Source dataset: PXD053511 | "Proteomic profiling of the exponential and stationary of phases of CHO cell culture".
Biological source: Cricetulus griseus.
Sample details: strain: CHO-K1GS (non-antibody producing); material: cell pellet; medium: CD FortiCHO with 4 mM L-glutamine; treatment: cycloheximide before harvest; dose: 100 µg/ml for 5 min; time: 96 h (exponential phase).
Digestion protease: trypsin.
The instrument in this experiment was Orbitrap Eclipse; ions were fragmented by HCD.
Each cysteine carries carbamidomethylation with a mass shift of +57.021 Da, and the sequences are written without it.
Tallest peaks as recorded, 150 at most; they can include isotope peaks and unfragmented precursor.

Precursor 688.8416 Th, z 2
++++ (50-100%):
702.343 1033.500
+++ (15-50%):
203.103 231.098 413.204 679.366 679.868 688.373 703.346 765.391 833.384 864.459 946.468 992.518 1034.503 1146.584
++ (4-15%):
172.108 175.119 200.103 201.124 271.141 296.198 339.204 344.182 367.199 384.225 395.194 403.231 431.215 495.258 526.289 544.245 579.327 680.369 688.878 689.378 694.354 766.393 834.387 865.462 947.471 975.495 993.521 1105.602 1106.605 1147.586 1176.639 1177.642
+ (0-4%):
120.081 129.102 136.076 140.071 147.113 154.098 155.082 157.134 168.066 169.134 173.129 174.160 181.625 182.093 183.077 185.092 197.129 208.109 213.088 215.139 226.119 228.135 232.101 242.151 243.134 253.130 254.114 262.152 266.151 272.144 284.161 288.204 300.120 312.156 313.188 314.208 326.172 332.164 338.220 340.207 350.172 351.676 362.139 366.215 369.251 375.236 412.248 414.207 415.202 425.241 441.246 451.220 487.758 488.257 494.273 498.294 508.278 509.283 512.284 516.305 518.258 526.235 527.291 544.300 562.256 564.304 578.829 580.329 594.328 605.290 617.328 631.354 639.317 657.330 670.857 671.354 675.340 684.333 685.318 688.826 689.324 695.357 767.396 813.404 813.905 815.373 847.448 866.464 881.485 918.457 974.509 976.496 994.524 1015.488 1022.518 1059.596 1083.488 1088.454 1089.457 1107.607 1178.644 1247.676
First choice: TEISLMPSDIDR (very high)
Chemical formula: C57H97N15O22S
Monoisotopic mass: 1375.6653 Da
Precursor error: +2.4 ppm
Intensity explained: 53%
Bonds covered: 9 of 11
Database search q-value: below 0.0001
Protein's organism: Cricetulus griseus
Residues whose order the peaks leave open: T1-E2, I10-D11
Identified fragments: y1 at 175.119; y3 at 403.231; y4 at 518.258; y5 at 605.290; y6 at 702.343; y6^2+ at 351.676; y7 at 833.384; y8 at 946.468; y9 at 1033.500; y10 at 1146.584; b2 at 231.098; b3 at 344.182; b4 at 431.215; b5 at 544.300; b6 at 675.340; y6-18 at 684.333; y6-17 at 685.318; y7-18 at 815.373; y9-18 at 1015.488; b2-18 at 213.088; b3-18 at 326.172; b4-18 at 413.204; b5-18 at 526.289; b6-18 at 657.330; a2 at 203.103; a5 at 516.305; int. IS-28 at 173.129; int. PS at 185.092; int. IS at 201.124; int. EI-28 at 215.139; int. EI at 243.134; int. ISL-18 at 296.198; int. PSD at 300.120; int. ISL at 314.208; int. SLM at 332.164; b2 isotope at 232.101; b4-18 isotope at 414.207; b5-18 isotope at 527.291; y6 isotope at 703.346; y7 isotope at 834.387; y8 isotope at 947.471; y9 isotope at 1034.503; y10 isotope at 1147.586
Another precursor seems to contribute: QAALQVADGFISR [z=2] - b2 at 200.103; y2 at 262.152; b3 at 271.141; y3 at 375.236; b4 at 384.225; b5 at 512.284; y5 at 579.327; y6 at 694.354; y7 at 765.391; y8 at 864.459; y9 at 992.518; y10 at 1105.602; y11 at 1176.639; y12 at 1247.676